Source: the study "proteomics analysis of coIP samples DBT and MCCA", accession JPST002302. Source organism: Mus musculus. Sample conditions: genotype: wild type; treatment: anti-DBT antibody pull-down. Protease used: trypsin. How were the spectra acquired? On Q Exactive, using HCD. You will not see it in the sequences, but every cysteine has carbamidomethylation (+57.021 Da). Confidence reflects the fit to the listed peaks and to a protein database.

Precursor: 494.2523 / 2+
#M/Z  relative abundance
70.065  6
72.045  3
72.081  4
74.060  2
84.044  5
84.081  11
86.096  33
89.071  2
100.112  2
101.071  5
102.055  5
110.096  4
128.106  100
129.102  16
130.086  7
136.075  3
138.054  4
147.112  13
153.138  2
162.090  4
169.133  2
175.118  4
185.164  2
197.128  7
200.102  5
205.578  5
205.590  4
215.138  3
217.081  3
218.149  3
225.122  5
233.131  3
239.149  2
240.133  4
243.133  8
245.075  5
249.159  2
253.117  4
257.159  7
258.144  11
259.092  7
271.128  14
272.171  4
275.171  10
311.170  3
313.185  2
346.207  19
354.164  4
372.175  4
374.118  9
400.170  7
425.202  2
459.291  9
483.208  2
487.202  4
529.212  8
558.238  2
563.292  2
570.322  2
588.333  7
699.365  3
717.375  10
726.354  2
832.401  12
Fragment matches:
y1 +K	147.112
y2 +Q	275.171
y3 +A	346.207
y4 +I	459.291
y5 +E	588.333
y6 +E	717.375
y7 +D	832.401
b2 +[Acetyl]-LD	271.128
b3 +E	400.170
b4 +E	529.212
y1-H2O	129.102
y1-NH3	130.086
y2-H2O	257.159
y2-NH3	258.144
y5-H2O	570.322
y6-H2O	699.365
b2-H2O	253.117
a1	128.106
a2	243.133
a3	372.175
internal-AQ	200.102
internal-DE-CO	217.081
internal-DE	245.075
internal-EE	259.092
internal-IAQ	313.185
internal-DEE	374.118
internal-DEEI	487.202
immonium E-H2O	84.044
immonium K-NH3	84.081
immonium L/I	86.096
immonium Q	101.071
immonium E	102.055
Call: [Acetyl]-LDEEIAQK (prob. 90%)
Chemical formula: C42H70N10O17 | Calculated mass: 986.4920 Da | Mass error: -2.0 ppm | Share of listed intensity explained: 78% | Bond coverage: 7 of 7 | Protein match: Myosin-11 (Myh11, O08638) | Protein's organism: Mus musculus